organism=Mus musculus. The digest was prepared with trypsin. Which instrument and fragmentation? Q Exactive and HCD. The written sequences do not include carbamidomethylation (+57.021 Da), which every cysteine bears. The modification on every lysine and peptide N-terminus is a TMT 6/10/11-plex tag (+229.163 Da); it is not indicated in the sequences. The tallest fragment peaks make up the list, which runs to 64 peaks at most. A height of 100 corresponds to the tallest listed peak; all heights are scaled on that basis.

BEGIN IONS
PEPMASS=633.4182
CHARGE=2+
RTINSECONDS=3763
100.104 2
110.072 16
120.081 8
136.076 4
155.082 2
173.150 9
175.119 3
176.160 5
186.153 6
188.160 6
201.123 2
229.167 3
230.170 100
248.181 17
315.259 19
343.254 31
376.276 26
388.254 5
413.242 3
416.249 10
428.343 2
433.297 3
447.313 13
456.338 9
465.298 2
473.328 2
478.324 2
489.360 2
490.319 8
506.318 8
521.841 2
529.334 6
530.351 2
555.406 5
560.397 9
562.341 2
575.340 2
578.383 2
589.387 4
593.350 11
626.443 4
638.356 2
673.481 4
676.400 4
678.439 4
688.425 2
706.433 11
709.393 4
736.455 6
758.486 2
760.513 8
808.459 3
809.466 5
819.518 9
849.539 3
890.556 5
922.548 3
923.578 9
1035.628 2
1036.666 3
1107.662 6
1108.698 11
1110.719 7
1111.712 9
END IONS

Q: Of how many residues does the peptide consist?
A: 7 residues.

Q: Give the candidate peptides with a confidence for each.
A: LYSLLAK - high

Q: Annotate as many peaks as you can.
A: 136.08 = immonium Y | 230.17 = intact tag | 315.26 = a1+ | 343.25 = b1+ | 376.28 = y1+ | 447.31 = y2+ | 478.32 = a2+ | 506.32 = b2+ | 560.40 = y3+ | 575.34 = b3-H2O+ | 593.35 = b3+ | 673.48 = y4+ | 678.44 = a4+ | 688.43 = b4-H2O+ | 706.43 = b4+ | 760.51 = y5+ | 819.52 = b5+ | 890.56 = b6+ | 923.58 = y6+

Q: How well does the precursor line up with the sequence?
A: Calculated m/z 633.4153 implies an error of +4.6 ppm.

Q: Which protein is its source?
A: ADP-ribosylhydrolase ARH1 (Adprh, P54923), residues 84 to 90.